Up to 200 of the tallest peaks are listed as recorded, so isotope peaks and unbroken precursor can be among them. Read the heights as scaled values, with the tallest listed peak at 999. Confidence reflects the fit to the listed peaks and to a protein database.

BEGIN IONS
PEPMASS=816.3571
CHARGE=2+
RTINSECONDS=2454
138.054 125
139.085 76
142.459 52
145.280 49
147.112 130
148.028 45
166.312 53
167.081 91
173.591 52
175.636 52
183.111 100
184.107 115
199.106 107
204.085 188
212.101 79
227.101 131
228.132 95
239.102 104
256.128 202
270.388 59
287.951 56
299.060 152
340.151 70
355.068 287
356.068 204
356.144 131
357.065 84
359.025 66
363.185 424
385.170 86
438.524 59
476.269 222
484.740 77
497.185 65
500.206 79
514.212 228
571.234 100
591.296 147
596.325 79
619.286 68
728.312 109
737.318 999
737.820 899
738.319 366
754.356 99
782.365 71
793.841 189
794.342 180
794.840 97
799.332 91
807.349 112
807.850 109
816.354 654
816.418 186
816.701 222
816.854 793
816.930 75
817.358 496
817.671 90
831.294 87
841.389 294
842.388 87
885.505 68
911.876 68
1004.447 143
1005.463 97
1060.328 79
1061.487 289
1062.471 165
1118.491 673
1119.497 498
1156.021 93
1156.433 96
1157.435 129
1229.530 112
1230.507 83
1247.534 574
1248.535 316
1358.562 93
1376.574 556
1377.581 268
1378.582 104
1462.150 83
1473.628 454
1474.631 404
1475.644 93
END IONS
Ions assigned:
147.11 → y1 +K
363.19 → y3 +SE
476.27 → y4 +I
591.30 → y5 +D
754.36 → y6 +Y
841.39 → y7 +S
1004.45 → y8 +Y
1118.49 → y10 +GG
1247.53 → y11 +E
1376.57 → y12 +E
1473.63 → y13 +P
737.32 → y13^2
256.13 → b2 +(+57.02)-TP
385.17 → b3 +E
514.21 → b4 +E
571.23 → b5 +G
1156.43 → b10
1229.53 → y11-H2O
1230.51 → y11-NH3
1358.56 → y12-H2O
728.31 → y13-H2O^2
228.13 → a2
807.35 → precursor-H2O^2
816.35 → precursor^2
199.11 → int(PE-CO)
227.10 → int(PE)
356.14 → int(PEE)
737.82 → y13^2 iso1
738.32 → y13^2 iso2
807.85 → precursor-H2O^2 iso1
816.85 → precursor^2 iso1
817.36 → precursor^2 iso2
842.39 → y7 iso1
1119.50 → y10 iso1
1157.44 → b10 iso1
1248.54 → y11 iso1
1377.58 → y12 iso1
1378.58 → y12 iso2
1474.63 → y13 iso1
1475.64 → y13 iso2
Proposed sequence: (+57.02)-TPEEGGYSYDISEK - 65%
Measured neutral mass: 1630.700 Da

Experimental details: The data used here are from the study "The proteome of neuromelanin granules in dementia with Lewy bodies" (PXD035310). The biological source of the sample is Homo sapiens. The protease used was trypsin. Tandem mass spectra were obtained on Orbitrap Fusion Lumos by means of HCD fragmentation.